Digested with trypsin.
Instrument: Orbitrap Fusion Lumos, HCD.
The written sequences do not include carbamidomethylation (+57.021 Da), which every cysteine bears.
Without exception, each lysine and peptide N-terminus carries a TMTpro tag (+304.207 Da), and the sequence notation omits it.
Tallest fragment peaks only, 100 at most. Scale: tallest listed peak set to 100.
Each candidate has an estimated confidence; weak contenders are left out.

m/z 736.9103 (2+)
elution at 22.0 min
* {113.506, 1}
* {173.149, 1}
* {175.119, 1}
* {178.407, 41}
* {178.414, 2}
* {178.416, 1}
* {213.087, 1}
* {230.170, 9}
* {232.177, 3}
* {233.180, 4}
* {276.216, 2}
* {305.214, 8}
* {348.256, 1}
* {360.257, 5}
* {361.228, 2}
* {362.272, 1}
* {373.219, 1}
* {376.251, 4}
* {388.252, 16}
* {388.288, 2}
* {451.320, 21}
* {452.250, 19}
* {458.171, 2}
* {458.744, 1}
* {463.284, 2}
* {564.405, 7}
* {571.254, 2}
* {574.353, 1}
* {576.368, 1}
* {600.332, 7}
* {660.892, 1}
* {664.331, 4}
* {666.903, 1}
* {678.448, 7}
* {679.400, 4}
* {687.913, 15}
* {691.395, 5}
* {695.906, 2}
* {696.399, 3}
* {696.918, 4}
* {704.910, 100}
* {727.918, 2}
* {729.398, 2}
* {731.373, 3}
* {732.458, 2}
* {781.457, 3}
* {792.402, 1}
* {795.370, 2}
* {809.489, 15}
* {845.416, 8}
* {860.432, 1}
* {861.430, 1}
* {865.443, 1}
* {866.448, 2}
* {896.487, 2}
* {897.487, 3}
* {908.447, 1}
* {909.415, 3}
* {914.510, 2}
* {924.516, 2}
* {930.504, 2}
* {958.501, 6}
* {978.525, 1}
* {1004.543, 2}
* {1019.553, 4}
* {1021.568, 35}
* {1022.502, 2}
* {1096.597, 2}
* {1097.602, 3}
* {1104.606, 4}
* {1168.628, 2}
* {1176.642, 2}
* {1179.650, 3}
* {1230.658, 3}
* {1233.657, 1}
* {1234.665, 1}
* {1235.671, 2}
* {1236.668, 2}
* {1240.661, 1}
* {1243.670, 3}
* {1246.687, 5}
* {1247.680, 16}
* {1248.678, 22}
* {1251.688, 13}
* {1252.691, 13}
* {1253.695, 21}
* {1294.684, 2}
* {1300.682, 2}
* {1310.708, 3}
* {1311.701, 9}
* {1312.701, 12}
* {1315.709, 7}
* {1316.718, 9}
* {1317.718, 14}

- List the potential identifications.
  M[+15.9949]PDMNIK
Match confidence: firm, 99%

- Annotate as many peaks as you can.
  * 305.214 = intact tag
* 451.320 = y1
* 452.250 = b1
* 564.405 = y2
* 600.332 = b3-CH4SO
* 664.331 = b3
* 678.448 = y3
* 704.910 = precursor-CH4SO++
* 731.373 = b4-CH4SO
* 795.370 = b4
* 809.489 = y4
* 845.416 = b5-CH4SO
* 909.415 = b5
* 924.516 = y5
* 958.501 = b6-CH4SO
* 1004.543 = y6-NH3
* 1021.568 = y6
* 1022.502 = b6

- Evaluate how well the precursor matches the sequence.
  With a calculated m/z of 736.9085, the error comes to +2.5 ppm.

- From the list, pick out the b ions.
  b1, b3, b4, b5 and b6.

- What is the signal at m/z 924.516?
  The m/z 924.516 peak is y5, meaning the last 5 residues (DMNIK), charge 1+.